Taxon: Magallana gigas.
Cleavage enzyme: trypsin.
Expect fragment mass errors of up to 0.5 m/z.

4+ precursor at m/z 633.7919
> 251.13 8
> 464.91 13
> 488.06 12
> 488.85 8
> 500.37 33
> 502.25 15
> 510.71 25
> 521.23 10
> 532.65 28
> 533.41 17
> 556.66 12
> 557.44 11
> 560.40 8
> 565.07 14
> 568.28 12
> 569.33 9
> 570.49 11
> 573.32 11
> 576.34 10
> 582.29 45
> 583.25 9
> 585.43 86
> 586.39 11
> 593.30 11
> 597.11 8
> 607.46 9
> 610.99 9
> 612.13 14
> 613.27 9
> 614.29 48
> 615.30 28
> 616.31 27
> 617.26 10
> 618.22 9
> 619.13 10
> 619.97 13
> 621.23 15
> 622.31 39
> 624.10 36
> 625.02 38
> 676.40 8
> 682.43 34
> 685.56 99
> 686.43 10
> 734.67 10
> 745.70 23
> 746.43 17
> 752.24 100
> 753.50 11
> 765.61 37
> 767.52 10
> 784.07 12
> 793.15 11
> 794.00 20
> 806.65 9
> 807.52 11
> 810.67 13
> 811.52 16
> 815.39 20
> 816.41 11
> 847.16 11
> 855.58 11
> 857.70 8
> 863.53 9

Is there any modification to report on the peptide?
The answer is yes: carbamidomethylation on C6 and carbamidomethylation on C8.

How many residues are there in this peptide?
22 residues long.

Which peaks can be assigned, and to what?
y8 (815.39) | y10^2+ (500.37) | y12^2+ (585.43) | y14^2+ (685.56) | y15^2+ (765.61) | y16^2+ (847.16) | y20^3+ (752.24) | b7^2+ (502.25) | b8^2+ (582.29) | b10^2+ (682.43) | b12^2+ (767.52) | a2 (251.13) | y8 13C (816.41)

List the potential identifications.
DYYHTC(cam)YC(cam)LSGLAIAQHFAGGK
Assignment confidence: 0.99

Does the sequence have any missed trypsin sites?
None.

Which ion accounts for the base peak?
The peak at m/z 752.24 is the ion y20^3+, which here means the last 20 residues (YHTCYCLSGLAIAQHFAGGK), charge 3+.